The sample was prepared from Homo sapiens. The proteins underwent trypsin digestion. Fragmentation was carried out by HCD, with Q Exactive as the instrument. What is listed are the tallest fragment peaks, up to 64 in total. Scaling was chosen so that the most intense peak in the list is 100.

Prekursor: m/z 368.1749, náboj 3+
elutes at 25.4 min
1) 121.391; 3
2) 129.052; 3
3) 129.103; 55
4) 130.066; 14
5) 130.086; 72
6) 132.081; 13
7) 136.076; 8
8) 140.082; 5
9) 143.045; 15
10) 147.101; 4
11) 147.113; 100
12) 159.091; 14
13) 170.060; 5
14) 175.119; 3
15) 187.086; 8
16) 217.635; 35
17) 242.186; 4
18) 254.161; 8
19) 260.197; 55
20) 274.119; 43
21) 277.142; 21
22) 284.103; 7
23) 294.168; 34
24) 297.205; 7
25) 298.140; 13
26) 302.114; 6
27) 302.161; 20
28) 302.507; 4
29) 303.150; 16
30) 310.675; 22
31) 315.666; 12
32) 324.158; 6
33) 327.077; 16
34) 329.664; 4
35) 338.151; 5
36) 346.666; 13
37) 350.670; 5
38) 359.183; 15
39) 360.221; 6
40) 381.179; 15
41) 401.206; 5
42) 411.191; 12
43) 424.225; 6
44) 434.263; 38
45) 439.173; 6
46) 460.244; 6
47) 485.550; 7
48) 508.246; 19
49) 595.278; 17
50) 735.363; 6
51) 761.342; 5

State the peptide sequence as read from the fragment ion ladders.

The neutral mass calculated from the precursor m/z 368.1749 and charge 3+ is 1101.503 Da.

y series, C-terminal residue first, counted from water plus a proton (19.018):
y1 147.113: +128.095 = K
y2 260.197: +113.084 = L/I
y3 411.191: +150.994 = C(+47.98)
y4 508.246: +97.055 = P
From: last y ion; to: whole peptide (MH+); difference: 594.26 = an unresolved gap

In the b series, reading runs from the N-terminus and begins at a proton (1.007):
b2 302.114: +301.107 = maybe D + W; order not shown
b3 439.173: +137.059 = H
b4 595.278: +156.105 = R

So far the sequence reads {301.107}HRPC[+47.9847]LK, with masses in place of the unread parts. I and L are not distinguished.

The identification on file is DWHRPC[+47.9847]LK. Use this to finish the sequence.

301.107: DW, 301.106 by calculation
Peptide mass: 1101.503 Da (calculated).

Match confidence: good
Marked peaks:
147.113: y1
260.197: y2
411.191: y3
508.246: y4
401.206: y6^2
302.114: b2
439.173: b3
595.278: b4
298.140: b4^2
346.666: b5^2
129.103: y1-H2O
130.086: y1-NH3
242.186: y2-H2O
284.103: b2-H2O
338.151: b5-NH3^2
274.119: a2
254.161: int(RP)
294.168: int(HR)
159.091: immonium W